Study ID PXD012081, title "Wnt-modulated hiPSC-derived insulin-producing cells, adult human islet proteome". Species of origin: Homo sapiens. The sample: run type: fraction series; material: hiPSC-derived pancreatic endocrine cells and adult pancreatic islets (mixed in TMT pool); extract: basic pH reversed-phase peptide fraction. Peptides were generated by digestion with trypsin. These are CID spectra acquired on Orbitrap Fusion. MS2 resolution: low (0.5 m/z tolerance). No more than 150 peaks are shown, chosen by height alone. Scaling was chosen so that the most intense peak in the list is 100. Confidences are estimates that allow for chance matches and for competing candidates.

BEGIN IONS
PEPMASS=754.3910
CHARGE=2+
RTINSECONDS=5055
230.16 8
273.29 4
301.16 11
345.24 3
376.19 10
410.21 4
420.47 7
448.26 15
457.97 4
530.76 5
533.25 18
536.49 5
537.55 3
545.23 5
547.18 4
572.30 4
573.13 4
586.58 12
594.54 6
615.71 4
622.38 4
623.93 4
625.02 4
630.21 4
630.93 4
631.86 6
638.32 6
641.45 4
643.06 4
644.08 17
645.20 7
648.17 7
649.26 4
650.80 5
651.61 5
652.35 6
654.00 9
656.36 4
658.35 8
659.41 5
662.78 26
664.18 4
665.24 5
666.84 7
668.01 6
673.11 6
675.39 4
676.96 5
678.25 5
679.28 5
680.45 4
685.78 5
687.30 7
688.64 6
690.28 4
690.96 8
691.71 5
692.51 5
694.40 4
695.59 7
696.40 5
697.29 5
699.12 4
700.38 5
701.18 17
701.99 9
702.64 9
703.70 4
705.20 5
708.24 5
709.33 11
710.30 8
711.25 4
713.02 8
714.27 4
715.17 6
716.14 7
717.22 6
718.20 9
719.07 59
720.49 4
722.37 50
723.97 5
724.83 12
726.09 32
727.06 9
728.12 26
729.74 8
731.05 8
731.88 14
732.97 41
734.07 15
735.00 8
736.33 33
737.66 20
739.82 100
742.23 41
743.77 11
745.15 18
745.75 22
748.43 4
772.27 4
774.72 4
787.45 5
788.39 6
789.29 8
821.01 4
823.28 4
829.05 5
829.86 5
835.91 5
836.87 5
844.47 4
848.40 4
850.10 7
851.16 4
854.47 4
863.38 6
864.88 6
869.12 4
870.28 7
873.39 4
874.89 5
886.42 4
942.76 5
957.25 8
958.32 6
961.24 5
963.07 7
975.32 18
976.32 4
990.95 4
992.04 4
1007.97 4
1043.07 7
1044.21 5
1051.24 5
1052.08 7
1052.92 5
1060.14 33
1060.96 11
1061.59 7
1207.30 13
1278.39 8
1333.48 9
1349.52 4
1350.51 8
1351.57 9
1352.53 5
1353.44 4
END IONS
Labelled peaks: 301.16 b1, 448.26 b2, 533.25 y4, 545.23 b3, 658.35 b4, 701.18 y6-H2O, 701.99 y6-H2O iso1, 719.07 y6, 745.15 parent-H2O 2+, 789.29 b5, 975.32 b7, 976.32 b7 iso1, 1060.14 y9, 1060.96 y9 iso1, 1207.30 y10, 1333.48 b10
Candidates:
1) (tmt)-AFPLMGETQER: 99%
Modifications: a TMT 6/10/11-plex tag on the N-terminus | Molecular formula: C63[13C]4H107N16[15N]O20S | Calculated monoisotopic mass: 1506.7704 Da | Precursor error: -1.9 ppm | Explained intensity: 19% | Protein match: PH and SEC7 domain-containing protein 2 (PSD2, Q9BQI7) | Species: Homo sapiens | Neutral mass: 1506.767 Da